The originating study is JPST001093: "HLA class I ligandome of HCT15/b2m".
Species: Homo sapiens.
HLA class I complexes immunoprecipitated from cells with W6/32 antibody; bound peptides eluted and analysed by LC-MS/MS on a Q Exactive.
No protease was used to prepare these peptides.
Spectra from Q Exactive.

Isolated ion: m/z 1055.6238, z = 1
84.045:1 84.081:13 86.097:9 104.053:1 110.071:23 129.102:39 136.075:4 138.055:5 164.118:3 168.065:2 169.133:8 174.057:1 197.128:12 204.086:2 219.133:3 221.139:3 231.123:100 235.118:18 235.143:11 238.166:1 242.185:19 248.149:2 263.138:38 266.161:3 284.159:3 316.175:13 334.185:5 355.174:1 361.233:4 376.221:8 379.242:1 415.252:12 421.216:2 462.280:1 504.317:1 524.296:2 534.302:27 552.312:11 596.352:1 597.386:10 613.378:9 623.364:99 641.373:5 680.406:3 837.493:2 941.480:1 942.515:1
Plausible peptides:
* VYIKHPVSL - 0.99
PTMs: none
Calculated mass: 1054.6175 Da
Explained intensity: 65%
Bonds covered: 5 of 8
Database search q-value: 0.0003
Protein's organism: Homo sapiens
Precursor neutral mass: 1054.617 Da
Identified fragments:
84.081  imm K-NH3
86.097  imm L/I
110.071  imm H
136.075  imm Y
169.133  int(PV-CO)
197.128  int(PV)
219.133  y2
235.118  int(HP)
235.143  a2
238.166  int(KH-CO)
242.185  int(IK)
263.138  b2
266.161  int(KH)
284.159  int(PVS)
334.185  int(HPV)
376.221  b3
379.242  int(IKH)
415.252  y4
421.216  int(HPVS)
462.280  int(KHPV)
504.317  b4
534.302  y5-H2O
552.312  y5
613.378  a5
623.364  b5-H2O
641.373  b5
680.406  y6
837.493  b7